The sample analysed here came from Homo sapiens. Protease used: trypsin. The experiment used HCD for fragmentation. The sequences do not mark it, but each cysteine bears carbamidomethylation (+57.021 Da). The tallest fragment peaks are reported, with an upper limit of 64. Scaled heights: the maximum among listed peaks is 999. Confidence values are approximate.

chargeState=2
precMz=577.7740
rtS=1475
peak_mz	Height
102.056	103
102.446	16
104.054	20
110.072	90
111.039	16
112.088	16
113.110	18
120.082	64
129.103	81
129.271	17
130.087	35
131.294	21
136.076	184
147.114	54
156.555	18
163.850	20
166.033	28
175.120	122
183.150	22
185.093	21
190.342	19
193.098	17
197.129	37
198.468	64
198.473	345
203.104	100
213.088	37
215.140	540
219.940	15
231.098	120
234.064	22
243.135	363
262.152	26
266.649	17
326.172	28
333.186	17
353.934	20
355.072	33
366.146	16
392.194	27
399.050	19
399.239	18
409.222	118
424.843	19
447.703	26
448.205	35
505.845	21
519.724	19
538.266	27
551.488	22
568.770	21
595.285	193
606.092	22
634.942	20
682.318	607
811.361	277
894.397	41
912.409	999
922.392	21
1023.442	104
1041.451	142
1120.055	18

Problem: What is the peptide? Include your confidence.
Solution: LQ[Deamidated]TESGEFSR (prob. 99%)

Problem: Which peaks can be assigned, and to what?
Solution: 175.120 [y1], 262.152 [y2], 409.222 [y3], 538.266 [y4], 595.285 [y5], 682.318 [y6], 811.361 [y7], 912.409 [y8], 1041.451 [y9], 243.135 [b2], 392.194 [y3-NH3], 894.397 [y8-H2O], 447.703 [y8-H2O++], 1023.442 [y9-H2O], 326.172 [b3-H2O], 215.140 [a2], 568.770 [precursor-H2O++], 203.104 [internal-Q[Deamidated]T-CO], 213.088 [internal-Q[Deamidated]T-H2O], 231.098 [internal-Q[Deamidated]T], 102.056 [immonium E], 112.088 [immonium R-NH3], 120.082 [immonium F]

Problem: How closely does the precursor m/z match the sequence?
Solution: Calculated m/z: 577.7698; error: +7.2 ppm.

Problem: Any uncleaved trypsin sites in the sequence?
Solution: The peptide contains none.

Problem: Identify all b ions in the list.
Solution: b2.